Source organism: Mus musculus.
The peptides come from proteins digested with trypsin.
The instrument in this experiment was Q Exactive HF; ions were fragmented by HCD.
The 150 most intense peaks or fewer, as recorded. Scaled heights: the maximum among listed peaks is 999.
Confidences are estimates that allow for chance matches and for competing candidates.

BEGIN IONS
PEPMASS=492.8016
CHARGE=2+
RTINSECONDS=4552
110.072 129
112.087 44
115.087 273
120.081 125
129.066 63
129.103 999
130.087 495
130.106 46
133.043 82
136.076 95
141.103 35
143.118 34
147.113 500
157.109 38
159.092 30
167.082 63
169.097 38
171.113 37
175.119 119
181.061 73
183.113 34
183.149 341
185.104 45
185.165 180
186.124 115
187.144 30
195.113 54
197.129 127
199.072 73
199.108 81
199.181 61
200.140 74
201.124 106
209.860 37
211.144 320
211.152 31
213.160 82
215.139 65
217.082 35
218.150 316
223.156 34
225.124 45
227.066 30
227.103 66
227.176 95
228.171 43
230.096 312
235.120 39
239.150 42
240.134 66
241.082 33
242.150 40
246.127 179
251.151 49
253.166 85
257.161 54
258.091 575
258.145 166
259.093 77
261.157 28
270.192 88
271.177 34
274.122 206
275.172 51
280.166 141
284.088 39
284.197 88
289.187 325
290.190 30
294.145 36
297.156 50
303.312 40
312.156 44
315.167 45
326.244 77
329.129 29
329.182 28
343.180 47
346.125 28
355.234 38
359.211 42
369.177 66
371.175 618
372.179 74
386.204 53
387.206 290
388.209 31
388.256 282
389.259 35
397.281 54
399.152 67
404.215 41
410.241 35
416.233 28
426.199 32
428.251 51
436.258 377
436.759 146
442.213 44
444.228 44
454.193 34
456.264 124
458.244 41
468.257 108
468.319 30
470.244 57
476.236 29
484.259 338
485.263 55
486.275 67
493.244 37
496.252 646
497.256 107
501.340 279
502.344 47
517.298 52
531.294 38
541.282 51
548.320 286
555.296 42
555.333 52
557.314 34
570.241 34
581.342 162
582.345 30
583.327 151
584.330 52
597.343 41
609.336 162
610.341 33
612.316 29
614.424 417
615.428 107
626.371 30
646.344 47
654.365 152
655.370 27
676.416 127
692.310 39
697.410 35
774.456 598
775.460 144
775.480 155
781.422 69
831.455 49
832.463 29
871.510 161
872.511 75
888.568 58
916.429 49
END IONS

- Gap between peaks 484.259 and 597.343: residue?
  The separation is 113.084, consistent with leucine or isoleucine (L/I) at residue mass 113.084.

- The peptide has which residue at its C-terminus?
  K, that is, lysine.

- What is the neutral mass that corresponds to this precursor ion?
  Using (m/z − 1.00728) × 2, the mass is 983.589 Da.

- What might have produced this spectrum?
  IPC(+57.02)LIVAAK
Confidence: high
Alternative assignments: none in contention

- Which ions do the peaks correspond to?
  * 129.103 = y1-H2O+
* 130.087 = y1-NH3+
* 130.106 = y1-H2O+ 13C
* 133.043 = imm(C(cam))
* 147.113 = y1+
* 183.149 = a2+
* 200.140 = y2-H2O+
* 201.124 = y2-NH3+
* 211.144 = b2+
* 218.150 = y2+
* 242.150 = int VAA
* 271.177 = y3-H2O+
* 284.197 = int IVA
* 289.187 = y3+
* 290.190 = y3+ 13C
* 326.244 = int LIV
* 343.180 = a3+
* 355.234 = int IVAA
* 371.175 = b3+
* 372.179 = b3+ 13C
* 387.206 = int C(+57.02)LI
* 388.209 = int C(+57.02)LI 13C
* 388.256 = y4+
* 389.259 = y4+ 13C
* 397.281 = int LIVA
* 436.258 = y8++
* 436.759 = y8++ 13C
* 456.264 = a4+
* 484.259 = b4+
* 485.263 = b4+ 13C
* 486.275 = int C(+57.02)LIV
* 501.340 = y5+
* 502.344 = y5+ 13C
* 583.327 = int PC(+57.02)LIV
* 584.330 = int PC(+57.02)LIV 13C
* 597.343 = b5+
* 614.424 = y6+
* 615.428 = y6+ 13C
* 654.365 = int PC(+57.02)LIVA
* 655.370 = int PC(+57.02)LIVA 13C
* 774.456 = y7+
* 775.460 = y7+ 13C
* 871.510 = y8+
* 872.511 = y8+ 13C
Probable co-eluting peptide: EDLRLPEGDLGKEIEQK [z=4] - y2+ 275.172, y3+ 404.215, y4+ 517.298, y5+ 646.344, y7+ 831.455